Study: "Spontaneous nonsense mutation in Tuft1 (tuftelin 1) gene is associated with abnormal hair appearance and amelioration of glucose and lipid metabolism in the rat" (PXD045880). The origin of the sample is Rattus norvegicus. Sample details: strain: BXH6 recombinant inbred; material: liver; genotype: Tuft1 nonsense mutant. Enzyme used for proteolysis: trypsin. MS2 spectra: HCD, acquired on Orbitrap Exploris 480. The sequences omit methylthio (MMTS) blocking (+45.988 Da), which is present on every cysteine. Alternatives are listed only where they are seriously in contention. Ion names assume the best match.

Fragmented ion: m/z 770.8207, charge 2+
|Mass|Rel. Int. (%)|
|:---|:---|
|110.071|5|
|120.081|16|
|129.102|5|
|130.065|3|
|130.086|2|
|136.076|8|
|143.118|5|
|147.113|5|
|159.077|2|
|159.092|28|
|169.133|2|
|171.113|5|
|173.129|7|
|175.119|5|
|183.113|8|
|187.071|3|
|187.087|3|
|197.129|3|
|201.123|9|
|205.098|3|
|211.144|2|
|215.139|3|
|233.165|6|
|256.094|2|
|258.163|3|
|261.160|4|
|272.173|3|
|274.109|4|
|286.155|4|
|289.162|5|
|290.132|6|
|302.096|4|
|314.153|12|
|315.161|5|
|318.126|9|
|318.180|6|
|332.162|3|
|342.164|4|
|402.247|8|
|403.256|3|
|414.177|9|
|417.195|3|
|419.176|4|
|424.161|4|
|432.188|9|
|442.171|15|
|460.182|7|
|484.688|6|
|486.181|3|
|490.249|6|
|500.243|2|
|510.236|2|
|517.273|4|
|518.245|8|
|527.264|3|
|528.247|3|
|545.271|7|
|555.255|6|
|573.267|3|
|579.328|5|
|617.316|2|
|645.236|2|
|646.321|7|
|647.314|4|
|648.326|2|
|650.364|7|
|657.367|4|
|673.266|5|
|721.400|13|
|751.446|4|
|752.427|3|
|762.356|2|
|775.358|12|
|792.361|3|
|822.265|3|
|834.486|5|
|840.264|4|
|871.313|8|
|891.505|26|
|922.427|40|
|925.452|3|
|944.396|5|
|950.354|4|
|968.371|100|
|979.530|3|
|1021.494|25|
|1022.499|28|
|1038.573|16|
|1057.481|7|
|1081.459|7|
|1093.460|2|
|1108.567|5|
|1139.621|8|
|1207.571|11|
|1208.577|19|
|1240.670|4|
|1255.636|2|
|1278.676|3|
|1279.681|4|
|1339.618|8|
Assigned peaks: 147.113 (y1); 871.313 (y7); 968.371 (y8); 484.688 (y8++); 1081.459 (y9); 187.071 (b2); 460.182 (b4); 573.267 (b5); 129.102 (y1-H2O); 130.086 (y1-NH3); 950.354 (y8-H2O); 256.094 (b3-H2O); 442.171 (b4-H2O); 555.255 (b5-H2O); 159.077 (a2); 432.188 (a4); 545.271 (a5); 673.266 (internal-PPESCL); 159.092 (imm(W))
Top hit: EGSWIPPESCLCK, probability 0.99
Modifications: only the fixed ones; Elemental formula: C65H101N15O20S4; Monoisotopic mass: 1539.6230 Da; Precursor mass error: +2.5 ppm; Share of listed intensity explained: 30%; Protein's organism: Rattus norvegicus; Neutral mass: 1539.627 Da
Looks chimeric with: VTMWVFEEDIGGR/2 at m/z 769.86, with 175.119 (y1); 201.123 (b2); 289.162 (y3); 332.162 (b3); 402.247 (y4); 517.273 (y5); 518.245 (b4); 617.316 (b5); 775.358 (y7); 922.427 (y8); 1021.494 (y9); 1207.571 (y10)